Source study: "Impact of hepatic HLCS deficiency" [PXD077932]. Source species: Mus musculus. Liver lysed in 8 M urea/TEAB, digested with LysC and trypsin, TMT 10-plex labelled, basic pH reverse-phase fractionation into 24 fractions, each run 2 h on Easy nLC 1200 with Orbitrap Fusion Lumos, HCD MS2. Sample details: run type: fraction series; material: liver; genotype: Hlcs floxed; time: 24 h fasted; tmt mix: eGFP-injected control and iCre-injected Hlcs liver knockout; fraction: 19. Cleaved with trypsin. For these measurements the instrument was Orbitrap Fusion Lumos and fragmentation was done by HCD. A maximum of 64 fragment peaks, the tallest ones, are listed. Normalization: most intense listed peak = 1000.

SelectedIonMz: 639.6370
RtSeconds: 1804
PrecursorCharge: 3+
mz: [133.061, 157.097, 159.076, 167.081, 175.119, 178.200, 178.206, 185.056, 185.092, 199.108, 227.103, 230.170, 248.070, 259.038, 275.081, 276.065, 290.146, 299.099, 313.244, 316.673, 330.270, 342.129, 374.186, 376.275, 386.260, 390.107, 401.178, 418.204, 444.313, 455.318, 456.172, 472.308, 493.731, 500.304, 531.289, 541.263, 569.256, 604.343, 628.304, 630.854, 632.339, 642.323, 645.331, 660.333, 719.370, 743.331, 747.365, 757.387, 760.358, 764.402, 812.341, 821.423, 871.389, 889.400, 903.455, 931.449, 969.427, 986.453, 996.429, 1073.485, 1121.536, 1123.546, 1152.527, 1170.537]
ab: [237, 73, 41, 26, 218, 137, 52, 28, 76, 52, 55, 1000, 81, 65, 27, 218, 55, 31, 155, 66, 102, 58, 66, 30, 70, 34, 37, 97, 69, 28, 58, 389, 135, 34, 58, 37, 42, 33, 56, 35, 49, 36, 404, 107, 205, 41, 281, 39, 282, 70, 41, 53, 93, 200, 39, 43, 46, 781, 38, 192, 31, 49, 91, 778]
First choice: DC(cam)NK(tmt)PSPEDNIQDR
Confidence: very high
Chemical formula: C74[13C]4H126N23[15N]O30S
Precursor error: -0.3 ppm
Explained intensity: 82%
Backbone bonds with an ion: 12 of 13
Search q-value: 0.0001
Species: Mus musculus
Peak labels: 157.097 = int PS-CO, 167.081 = int PS-H2O, 175.119 = y1, 185.092 = int PS, 199.108 = int PE-CO, 227.103 = int PE, 230.170 = tag ion, 248.070 = a2, 275.081 = int C(cam)N, 276.065 = b2, 290.146 = y2, 342.129 = int PED, 374.186 = b4++, 390.107 = b3, 401.178 = y3-NH3, 418.204 = y3, 444.313 = int NK(tmt)-CO, 455.318 = int K(tmt)P, 456.172 = int PEDN, 472.308 = int NK(tmt), 493.731 = y8++, 531.289 = y4, 569.256 = int PEDNI, 628.304 = y5-NH3, 632.339 = int C(cam)NK(tmt), 645.331 = y5, 719.370 = a4, 743.331 = y6-NH3, 747.365 = b4, 760.358 = y6, 764.402 = y11++, 821.423 = y12++, 871.389 = y7-H2O, 889.400 = y7, 903.455 = a6, 931.449 = b6, 969.427 = y8-NH3, 986.453 = y8, 1073.485 = y9, 1152.527 = y10-H2O, 1170.537 = y10